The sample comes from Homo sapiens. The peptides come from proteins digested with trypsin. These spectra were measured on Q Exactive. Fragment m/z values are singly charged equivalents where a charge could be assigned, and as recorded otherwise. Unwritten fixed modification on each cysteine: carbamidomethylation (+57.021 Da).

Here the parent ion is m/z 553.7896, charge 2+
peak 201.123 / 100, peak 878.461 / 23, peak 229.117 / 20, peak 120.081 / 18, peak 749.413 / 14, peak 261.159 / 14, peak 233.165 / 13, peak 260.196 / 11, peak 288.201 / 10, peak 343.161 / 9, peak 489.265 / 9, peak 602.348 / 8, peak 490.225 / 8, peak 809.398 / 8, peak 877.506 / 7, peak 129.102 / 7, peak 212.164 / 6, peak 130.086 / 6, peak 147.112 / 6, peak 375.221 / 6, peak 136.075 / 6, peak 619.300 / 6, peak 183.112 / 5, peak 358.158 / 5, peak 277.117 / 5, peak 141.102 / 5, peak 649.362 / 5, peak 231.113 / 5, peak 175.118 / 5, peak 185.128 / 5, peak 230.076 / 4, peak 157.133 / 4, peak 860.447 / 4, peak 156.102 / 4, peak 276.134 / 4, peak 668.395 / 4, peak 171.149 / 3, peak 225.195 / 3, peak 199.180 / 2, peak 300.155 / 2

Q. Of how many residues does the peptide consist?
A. Its length is 9 residues.

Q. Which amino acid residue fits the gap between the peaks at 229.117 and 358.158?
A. A residue mass of 129.043, that of glutamate (E), matches the observed gap of 129.041.

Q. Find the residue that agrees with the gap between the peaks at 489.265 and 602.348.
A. A residue mass of 113.084, that of leucine or isoleucine (L/I), matches the observed gap of 113.083.

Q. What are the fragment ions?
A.
- 147.112: y1 +K
- 260.196: y2 +I
- 375.221: y3 +D
- 489.265: y4 +N
- 602.348: y5 +L
- 749.413: y6 +F
- 878.461: y7 +E
- 229.117: b2 +DI
- 358.158: b3 +E
- 129.102: y1-H2O
- 130.086: y1-NH3
- 860.447: y7-H2O
- 201.123: a2
- 230.076: internal ND
- 233.165: internal FL-CO
- 261.159: internal FL
- 277.117: internal EF
- 343.161: internal LND
- 490.225: internal FLND
- 120.081: immonium F

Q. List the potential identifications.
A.
  DIEFLNDIK (confidence 0.99)

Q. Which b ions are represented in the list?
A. b2 and b3.

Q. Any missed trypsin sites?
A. None were missed.

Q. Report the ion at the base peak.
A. For m/z 201.123, the assignment is a2: the first 2 residues (DI), charge 1+, minus CO.